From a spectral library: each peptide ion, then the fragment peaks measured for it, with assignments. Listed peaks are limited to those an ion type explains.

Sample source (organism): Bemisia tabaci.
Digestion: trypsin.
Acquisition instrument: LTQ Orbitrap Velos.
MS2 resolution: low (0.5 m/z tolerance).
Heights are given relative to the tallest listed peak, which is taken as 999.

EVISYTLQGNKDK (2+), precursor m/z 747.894
262.2 = 23 "y2"
533.8 = 40 "y9^2"
561.3 = 182 "y5"
562.3 = 41 "y5+i"
574.2 = 21 "b5-H2O"
577.4 = 185 "y10^2"
634.0 = 481 "y11^2"
671.3 = 29 "y6-H2O"
672.3 = 77 "y6-NH3"
673.3 = 25 "y6-NH3+i"
689.3 = 100 "y6"
690.4 = 26 "y6+i"
739.0 = 999 "precursor-H2O^2"
788.4 = 28 "b7-H2O"
789.4 = 16 "b7-H2O+i"
802.4 = 144 "y7"
803.4 = 49 "y7+i"
885.4 = 24 "y8-H2O"
886.3 = 25 "y8-NH3"
903.4 = 279 "y8"
904.4 = 81 "y8+i"
1049.4 = 21 "y9-NH3"
1066.4 = 140 "y9"
1067.4 = 59 "y9+i"
1136.4 = 33 "y10-NH3"
1153.4 = 259 "y10"
1154.4 = 122 "y10+i"
1266.5 = 69 "y11"
1267.5 = 43 "y11+i"
1331.4 = 20 "b12-NH3"
How sure: confident, 99%

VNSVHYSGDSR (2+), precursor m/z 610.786
214.2 = 35 "b2"
262.3 = 711 "y2"
411.5 = 152 "y7^2"
504.4 = 220 "y9^2"
509.3 = 63 "a5"
520.3 = 33 "b5-NH3"
521.2 = 282 "y5"
522.3 = 89 "y5+i"
537.2 = 224 "b5"
538.3 = 35 "b5+i"
561.3 = 165 "y10^2"
602.0 = 764 "precursor-H2O^2"
682.4 = 40 "b6-H2O"
684.2 = 459 "y6"
685.3 = 91 "y6+i"
700.3 = 186 "b6"
701.3 = 76 "b6+i"
787.3 = 44 "b7"
821.3 = 718 "y7"
822.3 = 247 "y7+i"
920.3 = 59 "y8"
941.4 = 42 "b9-H2O"
959.3 = 999 "b9"
960.3 = 387 "b9+i"
1007.3 = 103 "y9"
1008.4 = 38 "y9+i"
How sure: confident, 99%